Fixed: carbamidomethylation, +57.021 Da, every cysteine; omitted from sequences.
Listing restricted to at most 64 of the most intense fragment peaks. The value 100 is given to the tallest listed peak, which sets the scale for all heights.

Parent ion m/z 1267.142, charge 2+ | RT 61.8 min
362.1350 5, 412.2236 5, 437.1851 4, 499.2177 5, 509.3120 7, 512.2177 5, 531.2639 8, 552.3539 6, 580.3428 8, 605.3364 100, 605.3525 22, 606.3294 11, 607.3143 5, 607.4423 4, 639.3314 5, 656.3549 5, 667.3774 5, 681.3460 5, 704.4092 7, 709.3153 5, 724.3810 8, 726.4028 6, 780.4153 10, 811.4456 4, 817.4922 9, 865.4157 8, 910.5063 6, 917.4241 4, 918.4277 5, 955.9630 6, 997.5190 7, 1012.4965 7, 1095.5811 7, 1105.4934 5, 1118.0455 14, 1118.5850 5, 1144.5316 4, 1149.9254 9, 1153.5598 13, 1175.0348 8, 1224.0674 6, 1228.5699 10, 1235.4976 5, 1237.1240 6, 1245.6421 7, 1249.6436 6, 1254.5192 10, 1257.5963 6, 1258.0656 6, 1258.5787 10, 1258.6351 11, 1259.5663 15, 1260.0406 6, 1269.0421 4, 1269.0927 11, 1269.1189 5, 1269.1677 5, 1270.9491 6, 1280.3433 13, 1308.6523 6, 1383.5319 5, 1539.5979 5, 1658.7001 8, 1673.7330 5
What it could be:
  INAPIASGSVSDYYYDLVPGIYR	99%
Mods: none; Chemical formula: C117H173N27O36; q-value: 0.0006
Peaks accounted for: 605.3364 = y5 | 1118.0455 = y20^2+ | 1153.5598 = y21^2+ | 1258.6351 = y10 | 1258.5787 = b13-17 | 817.4922 = y7 | 580.3428 = b6 | 509.3120 = b5 | 1095.5811 = y9 | 704.4092 = y6 | 997.5190 = b11 | 1257.5963 = b13-18 | 910.5063 = b10 | 667.3774 = b7 | 811.4456 = b9

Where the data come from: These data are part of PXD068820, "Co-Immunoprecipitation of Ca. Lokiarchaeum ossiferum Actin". Sample species: Candidatus Lokiarchaeum ossiferum. Sample conditions: material: formaldehyde-crosslinked cell lysate; treatment: anti-Lokiactin antibody pull-down; extract: immunoprecipitation, on-bead digest. Protein cleavage by trypsin. The peptides were measured on timsTOF HT.